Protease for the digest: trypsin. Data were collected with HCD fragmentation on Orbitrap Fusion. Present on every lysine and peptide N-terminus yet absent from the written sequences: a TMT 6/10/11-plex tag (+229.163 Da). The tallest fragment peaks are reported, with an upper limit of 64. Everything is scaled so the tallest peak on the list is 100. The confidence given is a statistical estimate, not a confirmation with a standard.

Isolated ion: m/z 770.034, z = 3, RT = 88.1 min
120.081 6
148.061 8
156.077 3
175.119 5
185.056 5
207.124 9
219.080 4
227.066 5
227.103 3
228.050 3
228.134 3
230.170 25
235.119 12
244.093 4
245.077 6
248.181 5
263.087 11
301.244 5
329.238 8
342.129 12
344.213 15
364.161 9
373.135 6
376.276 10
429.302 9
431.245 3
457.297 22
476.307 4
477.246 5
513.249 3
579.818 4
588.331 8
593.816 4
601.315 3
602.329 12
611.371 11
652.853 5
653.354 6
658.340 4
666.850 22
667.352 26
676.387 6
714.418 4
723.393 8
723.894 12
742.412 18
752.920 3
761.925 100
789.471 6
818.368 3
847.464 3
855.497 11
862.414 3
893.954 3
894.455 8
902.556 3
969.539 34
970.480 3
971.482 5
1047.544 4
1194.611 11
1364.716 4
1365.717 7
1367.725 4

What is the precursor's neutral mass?
Take the m/z, subtract 1.00728, multiply what remains by 3, and you get 2307.080 Da.

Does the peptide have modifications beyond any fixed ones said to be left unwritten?
No.

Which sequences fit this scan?
NIPGMLNPHELPEDMQDE
How sure: very strong, 99%

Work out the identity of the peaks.
| m/z | ion |
|---|---|
| 148.061 | y1+ |
| 263.087 | y2+ |
| 344.213 | b1+ |
| 457.297 | b2+ |
| 611.371 | b4+ |
| 742.412 | b5+ |
| 855.497 | b6+ |
| 969.539 | b7+ |
| 602.329 | b9++ |
| 666.850 | b10++ |
| 723.393 | b11++ |
| 893.954 | b14++ |
| 245.077 | y2-H2O+ |
| 373.135 | y3-H2O+ |
| 593.816 | b9-NH3++ |
| 658.340 | b10-NH3++ |
| 429.302 | a2+ |
| 714.418 | a5+ |
| 342.129 | int(PED) |
| 364.161 | int(PHE) |
| 477.246 | int(PHEL) |
| 513.249 | int(PGMLN) |
| 230.170 | cleaved tag |
| 667.352 | b10++ iso1 |
| 723.894 | b11++ iso1 |

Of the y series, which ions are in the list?
y1 and y2.